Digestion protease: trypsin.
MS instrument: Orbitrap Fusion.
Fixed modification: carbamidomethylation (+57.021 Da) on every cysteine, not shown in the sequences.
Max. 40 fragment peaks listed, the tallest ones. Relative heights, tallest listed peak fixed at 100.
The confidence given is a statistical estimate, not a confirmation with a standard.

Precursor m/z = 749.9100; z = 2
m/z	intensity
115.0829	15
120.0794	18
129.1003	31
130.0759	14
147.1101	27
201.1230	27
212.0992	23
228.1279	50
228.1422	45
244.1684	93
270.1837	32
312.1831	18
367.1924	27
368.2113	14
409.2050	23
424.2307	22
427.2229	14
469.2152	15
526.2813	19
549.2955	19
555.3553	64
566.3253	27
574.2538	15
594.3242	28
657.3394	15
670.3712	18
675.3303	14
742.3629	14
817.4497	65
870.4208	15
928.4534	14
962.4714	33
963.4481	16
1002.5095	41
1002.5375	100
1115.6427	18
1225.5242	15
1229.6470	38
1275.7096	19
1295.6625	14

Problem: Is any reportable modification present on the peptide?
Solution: None to report.

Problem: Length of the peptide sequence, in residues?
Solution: 14 residues in total.

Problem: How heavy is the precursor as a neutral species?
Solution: By the relation M = (m/z − 1.00728) × 2, M is 1497.805 Da.

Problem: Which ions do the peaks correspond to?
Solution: y(1) = 147.11, y(2) = 244.17, y(5) = 555.36, y(6) = 670.37, y(7) = 817.45, y(9) = 1002.54, y(11) = 1229.65, b(3) = 270.18, y(10)-H2O++ = 549.30, b(4)-NH3 = 367.19, b(6)-NH3 = 594.32, a(2) = 129.10, int. DPTL = 427.22, immonium F = 120.08

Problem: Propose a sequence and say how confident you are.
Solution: {"GVINLNAFDPTLPK": "99%"}

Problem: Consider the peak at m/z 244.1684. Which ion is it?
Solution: m/z 244.1684 represents y(2), namely the last 2 residues (PK), charge 1+.

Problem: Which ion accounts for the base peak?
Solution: The ion y(9) gives the peak at m/z 1002.5375; it corresponds to the last 9 residues (NAFDPTLPK), charge 1+.

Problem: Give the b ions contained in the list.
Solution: b3.

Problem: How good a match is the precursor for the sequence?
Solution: The calculated value is m/z 749.9168, and the resulting error is -9.1 ppm.